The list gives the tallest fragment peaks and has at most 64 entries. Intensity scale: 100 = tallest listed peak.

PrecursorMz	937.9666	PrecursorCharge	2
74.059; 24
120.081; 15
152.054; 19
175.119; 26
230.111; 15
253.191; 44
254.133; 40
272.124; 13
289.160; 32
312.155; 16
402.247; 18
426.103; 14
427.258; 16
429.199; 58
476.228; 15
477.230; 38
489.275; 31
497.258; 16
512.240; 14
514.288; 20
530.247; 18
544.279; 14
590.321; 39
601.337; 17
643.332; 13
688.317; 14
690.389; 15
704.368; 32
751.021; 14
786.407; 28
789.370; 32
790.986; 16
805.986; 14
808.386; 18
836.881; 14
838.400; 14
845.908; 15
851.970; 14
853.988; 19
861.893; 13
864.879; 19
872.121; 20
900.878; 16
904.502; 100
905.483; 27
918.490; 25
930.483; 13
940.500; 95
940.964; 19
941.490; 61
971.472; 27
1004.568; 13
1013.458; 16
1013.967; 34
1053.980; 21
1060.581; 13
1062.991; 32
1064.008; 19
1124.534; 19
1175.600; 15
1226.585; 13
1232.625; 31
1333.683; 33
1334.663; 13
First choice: ALEDLTGN[Deamidated]GVSLNTSLNR
Certainty: confident, 98%
Modified residues: deamidation on N8
Formula: C77H131N23O31
Mass error: -10.4 ppm
Explained intensity: 27%
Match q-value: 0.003
Assignments: y1 at 175.119, y2 at 289.160, y3 at 402.247, y4 at 489.275, y5 at 590.321, y6 at 704.368, y10 at 1060.581, y11 at 1175.600, y12 at 1232.625, y13 at 1333.683, y16++ at 845.908, b4 at 429.199, b6 at 643.332, b10 at 971.472, int N[Deamidated]GV at 272.124, imm T at 74.059

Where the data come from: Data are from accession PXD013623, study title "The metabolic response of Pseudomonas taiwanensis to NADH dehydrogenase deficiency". Derived from Pseudomonas taiwanensis. The study tests whether the three respiratory-chain NADH dehydrogenases of the obligate aerobe Pseudomonas taiwanensis are essential, and how knocking out their genes affects physiology and metabolism. Proteomes of wild type and knockout strains were sampled at early, mid and late exponential growth. Experimental condition: strain: VLB120; material: cells. Peptides were produced with trypsin as the protease. Run on 6550 iFunnel Q-TOF LC/MS.